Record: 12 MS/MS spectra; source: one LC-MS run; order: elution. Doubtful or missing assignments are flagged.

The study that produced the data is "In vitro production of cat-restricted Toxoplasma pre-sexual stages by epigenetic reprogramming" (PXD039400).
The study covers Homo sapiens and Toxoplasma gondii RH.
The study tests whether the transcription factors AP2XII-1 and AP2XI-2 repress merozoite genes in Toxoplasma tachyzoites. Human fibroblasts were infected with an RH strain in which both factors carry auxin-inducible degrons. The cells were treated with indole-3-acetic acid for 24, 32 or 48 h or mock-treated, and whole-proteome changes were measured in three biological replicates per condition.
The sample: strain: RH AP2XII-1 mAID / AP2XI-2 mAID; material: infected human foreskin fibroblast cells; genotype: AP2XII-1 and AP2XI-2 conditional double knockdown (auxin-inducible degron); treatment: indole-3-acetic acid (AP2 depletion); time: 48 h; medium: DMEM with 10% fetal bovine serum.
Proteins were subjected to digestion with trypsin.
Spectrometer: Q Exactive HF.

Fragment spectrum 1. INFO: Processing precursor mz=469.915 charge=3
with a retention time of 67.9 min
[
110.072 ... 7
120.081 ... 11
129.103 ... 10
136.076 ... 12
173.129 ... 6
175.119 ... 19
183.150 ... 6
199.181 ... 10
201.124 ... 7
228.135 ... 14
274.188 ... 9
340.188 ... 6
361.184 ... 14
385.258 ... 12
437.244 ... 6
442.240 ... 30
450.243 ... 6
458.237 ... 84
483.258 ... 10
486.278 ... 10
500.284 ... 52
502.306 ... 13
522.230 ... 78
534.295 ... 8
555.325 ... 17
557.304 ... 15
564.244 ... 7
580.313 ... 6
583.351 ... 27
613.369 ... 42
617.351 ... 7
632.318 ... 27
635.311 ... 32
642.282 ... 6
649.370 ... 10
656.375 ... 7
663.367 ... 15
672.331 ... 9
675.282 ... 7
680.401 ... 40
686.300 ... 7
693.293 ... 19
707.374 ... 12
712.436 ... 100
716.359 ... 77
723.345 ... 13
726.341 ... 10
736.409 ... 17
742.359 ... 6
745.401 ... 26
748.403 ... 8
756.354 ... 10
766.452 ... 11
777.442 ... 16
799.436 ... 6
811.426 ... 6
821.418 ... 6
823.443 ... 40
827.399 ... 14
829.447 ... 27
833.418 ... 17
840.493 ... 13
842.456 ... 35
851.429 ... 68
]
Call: KPIYFSDVPGER, 99%
Matched intensity: 23%
Backbone bonds with an ion: 7 of 11
Assignments: 120.081: imm. F | 136.076: imm. Y | 175.119: y(1) | 361.184: y(3) | 458.237: y(4) | 502.306: b(4) | 557.304: y(5) | 649.370: b(5) | 672.331: y(6) | 736.409: b(6) | 833.418: b(7)-H2O | 851.429: b(7)

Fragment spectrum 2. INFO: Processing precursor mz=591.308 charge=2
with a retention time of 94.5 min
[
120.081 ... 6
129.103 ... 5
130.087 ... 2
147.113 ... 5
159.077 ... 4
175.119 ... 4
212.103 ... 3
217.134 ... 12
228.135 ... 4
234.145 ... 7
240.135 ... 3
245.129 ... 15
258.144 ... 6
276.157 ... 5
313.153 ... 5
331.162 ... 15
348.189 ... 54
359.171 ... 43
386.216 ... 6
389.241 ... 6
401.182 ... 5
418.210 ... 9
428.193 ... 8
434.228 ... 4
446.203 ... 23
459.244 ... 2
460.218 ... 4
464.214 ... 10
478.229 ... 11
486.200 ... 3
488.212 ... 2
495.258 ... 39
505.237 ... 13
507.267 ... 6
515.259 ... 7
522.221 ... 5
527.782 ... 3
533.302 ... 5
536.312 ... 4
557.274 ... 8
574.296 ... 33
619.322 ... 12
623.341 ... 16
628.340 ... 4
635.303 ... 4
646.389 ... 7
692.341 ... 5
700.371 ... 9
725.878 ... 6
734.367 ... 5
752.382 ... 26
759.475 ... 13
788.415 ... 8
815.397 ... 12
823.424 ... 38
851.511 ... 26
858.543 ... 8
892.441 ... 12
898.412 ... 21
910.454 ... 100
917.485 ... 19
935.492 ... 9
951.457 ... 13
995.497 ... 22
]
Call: TGLSAESFIEK, 99%
Matched intensity: 30%
Backbone bonds with an ion: 9 of 10
Assignments: 120.081: imm. F | 129.103: y(1)-H2O | 130.087: y(1)-NH3 | 147.113: y(1) | 159.077: b(2) | 258.144: y(2)-H2O | 276.157: y(2) | 389.241: y(3) | 536.312: y(4) | 623.341: y(5) | 734.367: y(6)-H2O | 752.382: y(6) | 823.424: y(7) | 892.441: y(8)-H2O | 910.454: y(8)

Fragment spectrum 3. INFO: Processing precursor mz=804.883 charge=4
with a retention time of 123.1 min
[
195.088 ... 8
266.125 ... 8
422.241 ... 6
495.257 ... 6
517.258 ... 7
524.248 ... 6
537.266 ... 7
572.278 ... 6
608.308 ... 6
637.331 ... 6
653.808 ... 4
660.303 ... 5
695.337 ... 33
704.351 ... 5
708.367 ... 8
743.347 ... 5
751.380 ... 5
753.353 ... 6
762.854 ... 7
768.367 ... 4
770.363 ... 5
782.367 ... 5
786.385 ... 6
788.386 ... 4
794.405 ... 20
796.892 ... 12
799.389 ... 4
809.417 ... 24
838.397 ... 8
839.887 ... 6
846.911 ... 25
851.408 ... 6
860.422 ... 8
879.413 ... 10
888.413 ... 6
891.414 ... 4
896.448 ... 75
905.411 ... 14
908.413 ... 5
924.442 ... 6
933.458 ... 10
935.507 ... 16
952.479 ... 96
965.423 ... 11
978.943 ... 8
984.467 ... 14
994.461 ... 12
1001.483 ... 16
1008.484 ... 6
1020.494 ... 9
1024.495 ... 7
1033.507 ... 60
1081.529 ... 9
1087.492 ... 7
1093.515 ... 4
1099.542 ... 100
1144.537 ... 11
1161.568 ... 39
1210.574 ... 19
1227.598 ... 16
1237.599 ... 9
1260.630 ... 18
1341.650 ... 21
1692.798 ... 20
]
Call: GHAAGTSGGPGDHLHATPGMFVQHSTAIFSDR, 90%
Matched intensity: 43%
Backbone bonds with an ion: 15 of 31
Assignments: 195.088: b(2) | 266.125: b(3) | 517.258: y(9)^2 | 524.248: y(4) | 572.278: y(10)-H2O^2 | 637.331: y(5) | 704.351: y(12)^2 | 708.367: y(6) | 751.380: y(20)^3 | 762.854: b(17)^2 | 809.417: y(7) | 838.397: y(15)-NH3^2 | 839.887: b(19)^2 | 846.911: y(15)^2 | 879.413: y(8)-NH3 | 896.448: y(8) | 905.411: b(20)^2 | 924.442: y(17)-NH3^2 | 978.943: b(21)^2 | 984.467: y(29)^3 | 1001.483: y(18)^2 | 1033.507: y(9) | 1144.537: y(10)-NH3 | 1161.568: y(10) | 1260.630: y(11)

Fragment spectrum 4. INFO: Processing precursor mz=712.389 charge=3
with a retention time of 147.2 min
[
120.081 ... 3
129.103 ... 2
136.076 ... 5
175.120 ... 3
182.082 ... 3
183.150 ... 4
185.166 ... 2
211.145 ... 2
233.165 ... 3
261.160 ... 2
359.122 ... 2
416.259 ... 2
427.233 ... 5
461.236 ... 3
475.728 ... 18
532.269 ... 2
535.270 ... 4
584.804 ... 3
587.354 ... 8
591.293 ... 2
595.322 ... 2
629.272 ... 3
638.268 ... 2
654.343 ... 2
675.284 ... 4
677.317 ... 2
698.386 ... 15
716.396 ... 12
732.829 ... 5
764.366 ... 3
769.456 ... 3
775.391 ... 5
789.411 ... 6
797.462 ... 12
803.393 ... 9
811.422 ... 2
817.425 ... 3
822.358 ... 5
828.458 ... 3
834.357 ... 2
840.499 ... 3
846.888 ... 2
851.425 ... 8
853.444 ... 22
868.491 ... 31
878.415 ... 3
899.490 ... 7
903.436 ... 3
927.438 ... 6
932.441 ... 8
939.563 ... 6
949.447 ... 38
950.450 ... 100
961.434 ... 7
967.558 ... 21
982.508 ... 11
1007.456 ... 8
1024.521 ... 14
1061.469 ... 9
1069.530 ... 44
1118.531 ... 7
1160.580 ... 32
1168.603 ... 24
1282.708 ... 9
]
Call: RLEELGVAVVSEHEGILER, 99%
Matched intensity: 35%
Backbone bonds with an ion: 10 of 18
Assignments: 175.120: y(1) | 427.233: y(7)^2 | 535.270: y(9)^2 | 584.804: y(10)^2 | 587.354: y(5) | 698.386: b(6) | 716.396: y(6) | 769.456: a(7) | 797.462: b(7) | 840.499: a(8) | 868.491: b(8) | 939.563: a(9) | 967.558: b(9) | 982.508: y(8) | 1069.530: y(9) | 1168.603: y(10) | 1282.708: b(12)

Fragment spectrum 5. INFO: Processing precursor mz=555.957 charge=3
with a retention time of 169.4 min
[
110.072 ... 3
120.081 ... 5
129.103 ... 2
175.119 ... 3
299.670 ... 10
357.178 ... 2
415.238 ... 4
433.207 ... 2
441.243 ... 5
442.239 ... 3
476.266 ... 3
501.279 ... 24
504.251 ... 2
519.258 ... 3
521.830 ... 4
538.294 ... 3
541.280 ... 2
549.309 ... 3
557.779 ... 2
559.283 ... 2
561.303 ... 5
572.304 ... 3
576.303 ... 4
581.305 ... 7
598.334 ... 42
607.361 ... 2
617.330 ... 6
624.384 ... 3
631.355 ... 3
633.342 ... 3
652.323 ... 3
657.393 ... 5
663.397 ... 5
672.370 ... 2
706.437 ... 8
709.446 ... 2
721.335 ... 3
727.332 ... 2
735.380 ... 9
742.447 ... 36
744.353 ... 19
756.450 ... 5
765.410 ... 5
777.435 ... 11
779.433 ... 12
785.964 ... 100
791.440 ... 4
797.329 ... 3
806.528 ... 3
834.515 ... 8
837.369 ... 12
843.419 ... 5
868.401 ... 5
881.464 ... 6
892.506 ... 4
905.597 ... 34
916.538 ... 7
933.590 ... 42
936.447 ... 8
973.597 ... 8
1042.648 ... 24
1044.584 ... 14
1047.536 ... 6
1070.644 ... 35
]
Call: LFLNEIVTC[Carbamidomethyl]TQEAK, 90%
Matched intensity: 6%
Backbone bonds with an ion: 4 of 13
Assignments: 120.081: imm. F | 129.103: y(1)-H2O | 559.283: y(5)-NH3 | 576.303: y(5) | 617.330: b(5) | 837.369: y(7) | 936.447: y(8)

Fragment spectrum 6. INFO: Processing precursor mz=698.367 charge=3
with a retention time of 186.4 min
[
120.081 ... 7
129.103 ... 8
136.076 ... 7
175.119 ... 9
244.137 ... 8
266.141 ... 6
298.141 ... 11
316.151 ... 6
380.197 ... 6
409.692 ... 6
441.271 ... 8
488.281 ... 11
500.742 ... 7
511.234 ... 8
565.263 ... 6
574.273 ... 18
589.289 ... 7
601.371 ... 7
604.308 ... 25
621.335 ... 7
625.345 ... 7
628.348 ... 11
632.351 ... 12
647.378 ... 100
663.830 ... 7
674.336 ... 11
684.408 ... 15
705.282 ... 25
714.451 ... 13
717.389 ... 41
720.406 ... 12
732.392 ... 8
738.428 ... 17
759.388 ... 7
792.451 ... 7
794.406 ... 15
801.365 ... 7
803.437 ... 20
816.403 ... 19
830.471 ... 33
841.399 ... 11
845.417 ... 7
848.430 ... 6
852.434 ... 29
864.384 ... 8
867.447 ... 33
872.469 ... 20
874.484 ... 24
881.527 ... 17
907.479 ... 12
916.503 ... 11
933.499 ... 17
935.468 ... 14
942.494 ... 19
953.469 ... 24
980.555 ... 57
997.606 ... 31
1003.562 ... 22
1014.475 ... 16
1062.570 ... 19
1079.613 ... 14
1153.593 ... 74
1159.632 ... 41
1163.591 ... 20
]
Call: QSPHLDGLASNVC[Carbamidomethyl]ELVVVR, 60%
Assignments: 175.119: y(1) | 714.451: y(6) | 848.430: b(8) | 874.484: y(7)

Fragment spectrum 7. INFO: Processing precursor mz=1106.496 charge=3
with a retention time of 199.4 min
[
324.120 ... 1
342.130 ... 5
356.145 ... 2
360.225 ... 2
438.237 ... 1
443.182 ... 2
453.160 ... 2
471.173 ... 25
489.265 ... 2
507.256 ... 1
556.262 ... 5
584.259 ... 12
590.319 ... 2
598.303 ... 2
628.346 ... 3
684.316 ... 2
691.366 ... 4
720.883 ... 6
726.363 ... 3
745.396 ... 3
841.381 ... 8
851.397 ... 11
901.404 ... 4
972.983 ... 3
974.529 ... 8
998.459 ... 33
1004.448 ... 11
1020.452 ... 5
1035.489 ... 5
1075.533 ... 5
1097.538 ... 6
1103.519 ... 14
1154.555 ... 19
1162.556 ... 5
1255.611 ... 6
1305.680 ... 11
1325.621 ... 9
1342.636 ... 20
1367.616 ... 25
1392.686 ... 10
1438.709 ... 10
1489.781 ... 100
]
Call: DPEEIPWADKGADYVC[Carbamidomethyl]ESTGVFC[Carbamidomethyl]TTEAAAK, 90%
Matched intensity: 47%
Backbone bonds with an ion: 13 of 29
Assignments: 324.120: b(3)-H2O | 342.130: b(3) | 356.145: internal PEE | 360.225: y(4) | 443.182: a(4) | 453.160: b(4)-H2O | 471.173: b(4) | 489.265: y(5) | 556.262: a(5) | 584.259: b(5) | 590.319: y(6) | 598.303: internal PWADK | 691.366: y(7) | 851.397: y(8) | 998.459: y(9) | 1097.538: y(10) | 1154.555: y(11) | 1255.611: y(12) | 1325.621: y(13)-NH3 | 1342.636: y(13) | 1367.616: y(25)^2

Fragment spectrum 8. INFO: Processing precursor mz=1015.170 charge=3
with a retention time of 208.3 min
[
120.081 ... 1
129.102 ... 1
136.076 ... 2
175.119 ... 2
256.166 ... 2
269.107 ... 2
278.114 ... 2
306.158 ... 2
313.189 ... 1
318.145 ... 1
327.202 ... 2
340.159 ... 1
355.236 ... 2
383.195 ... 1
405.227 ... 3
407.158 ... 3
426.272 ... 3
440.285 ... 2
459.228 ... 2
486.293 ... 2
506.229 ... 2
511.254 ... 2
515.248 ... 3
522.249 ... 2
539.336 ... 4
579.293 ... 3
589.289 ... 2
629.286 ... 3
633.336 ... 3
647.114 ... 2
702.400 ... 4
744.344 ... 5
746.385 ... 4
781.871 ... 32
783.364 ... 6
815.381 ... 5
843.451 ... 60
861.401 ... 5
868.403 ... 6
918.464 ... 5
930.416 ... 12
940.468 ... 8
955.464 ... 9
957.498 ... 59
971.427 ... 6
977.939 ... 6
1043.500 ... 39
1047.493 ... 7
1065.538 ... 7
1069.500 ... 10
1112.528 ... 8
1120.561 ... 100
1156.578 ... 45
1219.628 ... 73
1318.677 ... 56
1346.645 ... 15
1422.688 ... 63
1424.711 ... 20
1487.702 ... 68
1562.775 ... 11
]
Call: KDEAAGTDAALLYNEYVVYNPNQVVMR, 99%
Matched intensity: 63%
Backbone bonds with an ion: 14 of 26
Assignments: 136.076: imm. Y | 175.119: y(1) | 256.166: internal AAL | 278.114: internal YN | 306.158: y(2) | 327.202: internal QVV | 340.159: internal PNQ | 405.227: y(3) | 407.158: internal YNE | 515.248: b(5) | 522.249: b(11)^2 | 746.385: y(6) | 781.871: b(15)^2 | 843.451: y(7) | 930.416: b(10) | 940.468: y(8)-NH3 | 957.498: y(8) | 1043.500: b(11) | 1120.561: y(9) | 1156.578: b(12) | 1219.628: y(10) | 1318.677: y(11)

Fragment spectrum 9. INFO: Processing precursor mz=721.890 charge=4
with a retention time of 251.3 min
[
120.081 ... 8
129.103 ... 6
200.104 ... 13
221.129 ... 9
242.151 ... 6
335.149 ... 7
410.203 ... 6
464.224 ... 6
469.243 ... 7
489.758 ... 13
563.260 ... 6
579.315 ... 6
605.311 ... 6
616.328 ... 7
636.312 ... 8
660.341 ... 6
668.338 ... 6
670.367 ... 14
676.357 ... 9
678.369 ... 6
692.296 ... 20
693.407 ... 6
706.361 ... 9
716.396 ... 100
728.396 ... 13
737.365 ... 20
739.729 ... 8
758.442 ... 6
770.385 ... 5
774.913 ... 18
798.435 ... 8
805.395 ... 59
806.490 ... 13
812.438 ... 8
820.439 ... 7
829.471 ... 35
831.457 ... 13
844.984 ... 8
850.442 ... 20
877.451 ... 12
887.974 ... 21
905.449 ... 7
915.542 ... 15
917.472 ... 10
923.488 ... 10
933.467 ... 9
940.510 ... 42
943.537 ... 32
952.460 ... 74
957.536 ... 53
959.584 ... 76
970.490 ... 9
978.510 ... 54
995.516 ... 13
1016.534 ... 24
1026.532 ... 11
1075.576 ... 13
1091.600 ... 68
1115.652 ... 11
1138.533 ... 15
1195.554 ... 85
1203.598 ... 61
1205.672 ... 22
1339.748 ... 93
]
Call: AQVEGALGLAEAHGAGLPDALHLQASFLK, 90%
Matched intensity: 17%
Backbone bonds with an ion: 7 of 28
Assignments: 120.081: imm. F | 129.103: y(1)-H2O | 200.104: b(2) | 410.203: b(4)-H2O | 670.367: y(12)^2 | 676.357: y(6)-NH3 | 693.407: y(6) | 806.490: y(7) | 887.974: y(17)^2 | 923.488: y(18)^2 | 943.537: y(8) | 1339.748: y(12)
Apparently also in the isolation window: TFGWFIELDC[Carbamidomethyl]R [z=2] - 335.149: y(2) | 563.260: y(4) | 952.460: y(7) | 1138.533: y(8) | 1195.554: y(9)

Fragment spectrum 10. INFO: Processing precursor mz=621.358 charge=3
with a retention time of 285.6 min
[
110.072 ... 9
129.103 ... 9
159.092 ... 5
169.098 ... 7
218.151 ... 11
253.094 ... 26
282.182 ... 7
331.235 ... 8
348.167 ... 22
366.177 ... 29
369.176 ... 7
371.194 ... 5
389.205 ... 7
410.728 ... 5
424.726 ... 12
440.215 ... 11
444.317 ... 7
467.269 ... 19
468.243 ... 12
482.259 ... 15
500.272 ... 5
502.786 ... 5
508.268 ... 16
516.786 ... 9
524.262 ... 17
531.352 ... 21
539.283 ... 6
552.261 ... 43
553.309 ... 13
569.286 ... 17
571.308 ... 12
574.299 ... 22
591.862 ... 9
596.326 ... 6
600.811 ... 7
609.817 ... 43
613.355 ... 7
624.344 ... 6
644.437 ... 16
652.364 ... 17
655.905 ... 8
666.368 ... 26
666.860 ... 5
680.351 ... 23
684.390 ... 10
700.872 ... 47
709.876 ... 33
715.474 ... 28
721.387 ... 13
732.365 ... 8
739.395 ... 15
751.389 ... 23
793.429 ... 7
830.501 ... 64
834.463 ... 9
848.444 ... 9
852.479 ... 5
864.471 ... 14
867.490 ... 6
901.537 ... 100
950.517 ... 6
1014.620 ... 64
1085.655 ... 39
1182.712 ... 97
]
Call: HDLWKPALADALSLIAK, 99%
Matched intensity: 75%
Backbone bonds with an ion: 14 of 16
Assignments: 110.072: imm. H | 129.103: y(1)-H2O | 159.092: imm. W | 169.098: internal PA | 218.151: y(2) | 253.094: b(2) | 282.182: internal PAL | 331.235: y(3) | 348.167: b(3)-H2O | 366.177: b(3) | 371.194: internal ALAD | 389.205: b(6)^2 | 424.726: b(7)^2 | 444.317: y(4) | 468.243: internal PALAD | 508.268: b(9)-NH3^2 | 516.786: b(9)^2 | 524.262: a(4) | 531.352: y(5) | 539.283: internal PALADA | 552.261: b(4) | 574.299: b(10)^2 | 591.862: y(12)^2 | 600.811: b(11)-H2O^2 | 609.817: b(11)^2 | 644.437: y(6) | 655.905: y(13)^2 | 680.351: b(5) | 700.872: b(13)-H2O^2 | 709.876: b(13)^2 | 715.474: y(7) | 830.501: y(8) | 848.444: b(7) | 901.537: y(9) | 1014.620: y(10) | 1085.655: y(11) | 1182.712: y(12)

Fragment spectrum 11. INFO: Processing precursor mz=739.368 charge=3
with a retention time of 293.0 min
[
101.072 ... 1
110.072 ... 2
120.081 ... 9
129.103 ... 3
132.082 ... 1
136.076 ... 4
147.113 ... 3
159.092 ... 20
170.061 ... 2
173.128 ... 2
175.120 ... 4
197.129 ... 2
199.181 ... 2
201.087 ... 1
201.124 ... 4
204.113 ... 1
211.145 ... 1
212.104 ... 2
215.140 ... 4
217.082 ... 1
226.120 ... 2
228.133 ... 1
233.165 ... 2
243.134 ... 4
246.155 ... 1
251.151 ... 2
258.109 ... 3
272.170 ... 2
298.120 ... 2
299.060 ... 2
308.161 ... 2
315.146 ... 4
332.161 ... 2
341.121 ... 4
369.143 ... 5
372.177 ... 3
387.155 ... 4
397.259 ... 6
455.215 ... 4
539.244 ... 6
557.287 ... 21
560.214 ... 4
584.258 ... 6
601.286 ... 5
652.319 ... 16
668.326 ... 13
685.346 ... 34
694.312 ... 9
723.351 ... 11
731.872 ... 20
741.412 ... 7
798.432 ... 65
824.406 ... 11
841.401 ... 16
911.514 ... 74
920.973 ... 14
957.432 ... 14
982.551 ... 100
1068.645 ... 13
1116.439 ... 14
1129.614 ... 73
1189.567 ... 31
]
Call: GDWQTLEEQFALLQC[Carbamidomethyl]HLK, 90%
Matched intensity: 67%
Backbone bonds with an ion: 8 of 17
Assignments: 101.072: imm. Q | 110.072: imm. H | 120.081: imm. F | 129.103: y(1)-H2O | 147.113: y(1) | 159.092: imm. W | 197.129: internal TL-H2O | 215.140: internal TL | 243.134: internal LE | 251.151: internal HL | 258.109: internal EQ | 315.146: internal WQ | 341.121: b(3)-H2O | 372.177: internal LEE | 397.259: y(3) | 539.244: internal LQC[Carbamidomethyl]H | 557.287: y(4) | 668.326: y(5)-NH3 | 685.346: y(5) | 798.432: y(6) | 911.514: y(7) | 920.973: y(15)-NH3^2 | 982.551: y(8) | 1129.614: y(9)

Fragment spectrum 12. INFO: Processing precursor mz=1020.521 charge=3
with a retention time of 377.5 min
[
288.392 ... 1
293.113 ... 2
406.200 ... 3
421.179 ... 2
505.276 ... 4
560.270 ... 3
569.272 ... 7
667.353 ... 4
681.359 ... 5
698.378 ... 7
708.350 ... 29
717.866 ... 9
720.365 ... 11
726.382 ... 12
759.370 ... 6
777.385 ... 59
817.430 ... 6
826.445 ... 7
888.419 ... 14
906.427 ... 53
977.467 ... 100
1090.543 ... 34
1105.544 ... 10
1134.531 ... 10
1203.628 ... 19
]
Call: QSLQQLQYM[Oxidation]LTTLYELLAEGTNTQTR, 90%
Matched intensity: 78%
Backbone bonds with an ion: 9 of 25
Assignments: 293.113: internal YE | 406.200: internal LYE | 505.276: y(4) | 681.359: b(6)-NH3 | 698.378: b(6) | 720.365: y(6) | 759.370: y(7)-H2O | 777.385: y(7) | 826.445: b(7) | 888.419: y(8)-H2O | 906.427: y(8) | 977.467: y(9) | 1090.543: y(10) | 1203.628: y(11)